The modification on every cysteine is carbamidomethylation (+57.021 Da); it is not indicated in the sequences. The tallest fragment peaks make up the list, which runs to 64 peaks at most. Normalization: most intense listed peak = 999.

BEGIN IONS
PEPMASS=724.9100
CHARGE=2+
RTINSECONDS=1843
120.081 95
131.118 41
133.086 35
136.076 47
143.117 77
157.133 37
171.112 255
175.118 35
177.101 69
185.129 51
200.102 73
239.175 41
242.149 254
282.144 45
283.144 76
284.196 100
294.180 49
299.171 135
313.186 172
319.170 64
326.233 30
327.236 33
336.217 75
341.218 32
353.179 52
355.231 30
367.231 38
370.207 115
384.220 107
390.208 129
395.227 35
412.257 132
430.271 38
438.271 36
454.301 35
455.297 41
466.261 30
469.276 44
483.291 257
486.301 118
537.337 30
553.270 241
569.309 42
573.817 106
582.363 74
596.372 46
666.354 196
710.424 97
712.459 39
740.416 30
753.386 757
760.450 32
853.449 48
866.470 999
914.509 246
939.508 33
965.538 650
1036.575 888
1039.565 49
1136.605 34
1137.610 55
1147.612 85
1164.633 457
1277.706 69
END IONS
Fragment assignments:
- y1, 175.118
- y3, 319.170
- y4, 390.208
- y5, 553.270
- y6, 666.354
- y7, 753.386
- y8, 866.470
- y9, 965.538
- y10, 1036.575
- y11, 1164.633
- y12, 1277.706
- b2, 171.112
- b3, 284.196
- b4, 412.257
- b5, 483.291
- b6, 582.363
- y11-NH3, 1147.612
- y11-H2O^2, 573.817
- b4-NH3, 395.227
- b5-NH3, 466.261
- a2, 143.117
- a5, 455.297
- internal AI-CO, 157.133
- internal AI, 185.129
- internal QA, 200.102
- internal IQ, 242.149
- internal QAV, 299.171
- internal AIQ, 313.186
- internal AIQA, 384.220
- immonium Y, 136.076
Plausible peptides:
  VAIQAVLSLYASGR selected as M+1 | 0.90
Modifications: none
Molecular formula: C65H110N18O19
Theoretical neutral mass: 1446.8195 Da
Intensity explained: 77%
Residues whose order the peaks leave open: V1-A2, S12-G13

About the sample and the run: The sample was sourced from Homo sapiens. The method of fragmentation was HCD.